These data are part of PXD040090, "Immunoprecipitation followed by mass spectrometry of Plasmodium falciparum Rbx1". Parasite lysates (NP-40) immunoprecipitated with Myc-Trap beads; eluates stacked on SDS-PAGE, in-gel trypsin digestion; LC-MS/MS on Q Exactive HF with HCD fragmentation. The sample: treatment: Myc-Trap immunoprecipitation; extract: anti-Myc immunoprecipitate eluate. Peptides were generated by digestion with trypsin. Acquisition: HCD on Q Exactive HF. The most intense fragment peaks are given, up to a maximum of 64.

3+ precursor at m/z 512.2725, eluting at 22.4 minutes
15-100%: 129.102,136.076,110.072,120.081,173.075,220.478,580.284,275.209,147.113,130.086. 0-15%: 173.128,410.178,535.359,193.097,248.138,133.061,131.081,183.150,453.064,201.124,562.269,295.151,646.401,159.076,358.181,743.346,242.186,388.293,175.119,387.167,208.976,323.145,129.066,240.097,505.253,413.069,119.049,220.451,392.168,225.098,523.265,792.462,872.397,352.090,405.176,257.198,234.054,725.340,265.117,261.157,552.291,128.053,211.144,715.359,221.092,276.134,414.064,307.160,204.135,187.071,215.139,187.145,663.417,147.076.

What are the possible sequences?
{"GGAHSIGYEQFLKK": "almost certain, 99%"}

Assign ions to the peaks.
147.113 = y1, 275.209 = y2, 388.293 = y3, 535.359 = y4, 663.417 = y5, 792.462 = y6, 323.145 = b4, 410.178 = b5, 523.265 = b6, 580.284 = b7, 743.346 = b8, 872.397 = b9, 129.102 = y1-H2O, 130.086 = y1-NH3, 257.198 = y2-H2O, 646.401 = y5-NH3, 392.168 = b5-H2O, 505.253 = b6-H2O, 562.269 = b7-H2O, 725.340 = b8-H2O, 295.151 = a4, 552.291 = a7, 129.066 = int(GA), 173.128 = int(SI-CO), 193.097 = int(GY-CO), 201.124 = int(SI), 221.092 = int(GY), 225.098 = int(HS), 242.186 = int(LK), 248.138 = int(QF-CO), 276.134 = int(QF), 387.167 = int(EQF-H2O), 405.176 = int(EQF), 110.072 = imm H, 120.081 = imm F, 136.076 = imm Y